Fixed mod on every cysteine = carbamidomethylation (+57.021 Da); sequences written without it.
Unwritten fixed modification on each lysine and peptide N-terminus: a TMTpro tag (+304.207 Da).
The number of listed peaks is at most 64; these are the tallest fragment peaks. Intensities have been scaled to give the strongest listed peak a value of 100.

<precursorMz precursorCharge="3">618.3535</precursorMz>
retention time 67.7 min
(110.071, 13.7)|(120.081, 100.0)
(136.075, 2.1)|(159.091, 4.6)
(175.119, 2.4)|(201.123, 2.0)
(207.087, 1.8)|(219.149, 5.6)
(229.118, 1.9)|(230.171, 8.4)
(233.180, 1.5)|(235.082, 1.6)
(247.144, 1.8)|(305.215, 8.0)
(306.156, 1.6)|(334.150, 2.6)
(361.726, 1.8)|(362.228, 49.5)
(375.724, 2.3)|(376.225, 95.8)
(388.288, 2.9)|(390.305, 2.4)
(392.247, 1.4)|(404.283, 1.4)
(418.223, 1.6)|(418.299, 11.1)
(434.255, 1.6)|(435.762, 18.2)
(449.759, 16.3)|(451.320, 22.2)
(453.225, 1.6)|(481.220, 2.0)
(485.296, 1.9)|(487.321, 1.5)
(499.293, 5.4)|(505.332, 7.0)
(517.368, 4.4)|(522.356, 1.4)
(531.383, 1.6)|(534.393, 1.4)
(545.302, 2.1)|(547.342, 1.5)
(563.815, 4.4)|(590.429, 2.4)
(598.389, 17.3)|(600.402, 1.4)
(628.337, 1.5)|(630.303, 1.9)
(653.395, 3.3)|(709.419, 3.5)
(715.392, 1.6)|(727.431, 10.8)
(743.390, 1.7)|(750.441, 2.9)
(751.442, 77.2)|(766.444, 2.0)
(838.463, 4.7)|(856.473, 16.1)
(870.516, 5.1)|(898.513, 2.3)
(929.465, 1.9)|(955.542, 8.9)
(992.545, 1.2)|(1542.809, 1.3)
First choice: LVN[-17.0265]HFVEEFK (fair, 75%)
Precursor neutral mass: 1852.039 Da
Peak identities:
* 110.071 = Imm-H
* 120.081 = Imm-F
* 201.123 = int(VE-CO)
* 207.087 = int(N[-17.0265]H-CO)
* 219.149 = int(FV-CO)
* 229.118 = int(VE)
* 235.082 = int(N[-17.0265]H)
* 247.144 = int(FV)
* 305.215 = tag ion
* 334.150 = int(VN[-17.0265]H)
* 376.225 = b4++
* 390.305 = a1
* 418.299 = b1
* 449.759 = b5++
* 451.320 = y1
* 481.220 = int(VN[-17.0265]HF)
* 499.293 = b6++
* 517.368 = b2
* 563.815 = b7++
* 598.389 = y2
* 628.337 = b8++
* 709.419 = y3-H2O
* 727.431 = y3
* 751.442 = b4
* 838.463 = y4-H2O
* 856.473 = y4
* 870.516 = a5
* 898.513 = b5
* 955.542 = y5

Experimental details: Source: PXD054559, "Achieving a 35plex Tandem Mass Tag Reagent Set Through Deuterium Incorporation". The analysed material came from Homo sapiens. Recorded for this sample: material: cells. Digestion enzyme: trypsin. Method used for fragmentation: HCD.